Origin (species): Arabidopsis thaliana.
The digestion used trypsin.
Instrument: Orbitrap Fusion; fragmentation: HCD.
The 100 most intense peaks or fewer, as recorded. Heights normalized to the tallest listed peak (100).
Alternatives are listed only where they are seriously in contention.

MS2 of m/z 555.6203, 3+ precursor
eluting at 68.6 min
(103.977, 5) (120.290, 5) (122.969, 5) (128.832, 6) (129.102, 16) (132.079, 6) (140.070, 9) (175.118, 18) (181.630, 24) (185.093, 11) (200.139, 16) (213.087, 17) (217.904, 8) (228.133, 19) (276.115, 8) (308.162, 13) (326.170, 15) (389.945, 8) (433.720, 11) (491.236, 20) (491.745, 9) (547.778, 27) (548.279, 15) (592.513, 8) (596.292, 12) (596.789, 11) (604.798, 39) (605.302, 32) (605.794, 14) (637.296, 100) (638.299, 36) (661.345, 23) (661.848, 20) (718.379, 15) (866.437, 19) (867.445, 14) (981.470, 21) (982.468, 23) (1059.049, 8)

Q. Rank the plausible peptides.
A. ETLLNLDTKPYSDR (confidence 99%)

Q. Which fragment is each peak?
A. y1 175.12; y5 637.30; y7 866.44; y7^2 433.72; y8 981.47; y8^2 491.24; y9^2 547.78; y10^2 604.80; y11^2 661.35; y10-NH3^2 596.29; b2-H2O 213.09; b3-H2O 326.17; internal LN-CO 200.14; internal LN 228.13; y9^2 isotope 548.28; y10-NH3^2 isotope 596.79; y10^2 isotope 605.30; y5 isotope 638.30; y11^2 isotope 661.85; y7 isotope 867.45; y8 isotope 982.47

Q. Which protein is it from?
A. Glutamine synthetase, chloroplastic/mitochondrial (GLN2, Q43127), residues 63 to 76; number of other genes with the same peptide: 2.

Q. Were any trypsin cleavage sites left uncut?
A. Zero missed sites.

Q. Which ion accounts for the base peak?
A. The m/z 637.296 peak is y5, meaning the last 5 residues (PYSDR), charge 1+.

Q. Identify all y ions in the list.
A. y1, y5, y7, y8, y9, y10 and y11.